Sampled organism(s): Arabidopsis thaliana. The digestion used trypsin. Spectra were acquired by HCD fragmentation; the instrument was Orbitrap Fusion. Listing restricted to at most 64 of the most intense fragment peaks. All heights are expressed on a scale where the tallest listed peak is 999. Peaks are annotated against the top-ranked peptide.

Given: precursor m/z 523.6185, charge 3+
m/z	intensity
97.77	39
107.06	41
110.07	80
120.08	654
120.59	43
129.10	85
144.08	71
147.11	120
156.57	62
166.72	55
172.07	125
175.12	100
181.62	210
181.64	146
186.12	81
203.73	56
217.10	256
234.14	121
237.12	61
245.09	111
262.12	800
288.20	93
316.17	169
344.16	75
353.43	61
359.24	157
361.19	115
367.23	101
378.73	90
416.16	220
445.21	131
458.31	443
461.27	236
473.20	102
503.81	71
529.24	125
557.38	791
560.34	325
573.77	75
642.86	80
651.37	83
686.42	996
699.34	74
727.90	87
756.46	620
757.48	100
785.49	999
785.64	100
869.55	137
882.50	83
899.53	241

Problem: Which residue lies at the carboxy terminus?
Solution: K = lysine.

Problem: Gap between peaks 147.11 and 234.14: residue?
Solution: The match is serine (S): gap 87.03, residue mass 87.03.

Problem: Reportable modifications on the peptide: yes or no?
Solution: No reportable modification.

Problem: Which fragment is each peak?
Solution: 147.11 y1 +K, 234.14 y2 +S, 461.27 y5 +GGI, 560.34 y6 +V, 756.46 y8 +PV, 378.73 y8 2+, 869.55 y9 +L, 503.81 y10 2+ +H, 642.86 y12 2+ +DY, 727.90 y14 2+ +GL, 172.07 b2 +NG, 129.10 y1-H2O, 144.08 a2, 416.16 int DYH, 529.24 int LDYH, 110.07 imm H

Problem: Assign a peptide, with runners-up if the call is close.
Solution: NGLDYHLPVVGGISK (prob. 0.99)

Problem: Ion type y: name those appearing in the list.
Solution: y1, y2, y5, y6, y8, y9, y10, y12 and y14.

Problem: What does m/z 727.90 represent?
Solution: What appears at m/z 727.90 is y14 2+, namely the last 14 residues (GLDYHLPVVGGISK), charge 2+.

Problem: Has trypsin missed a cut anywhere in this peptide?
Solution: There are none.

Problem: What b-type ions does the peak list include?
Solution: b2.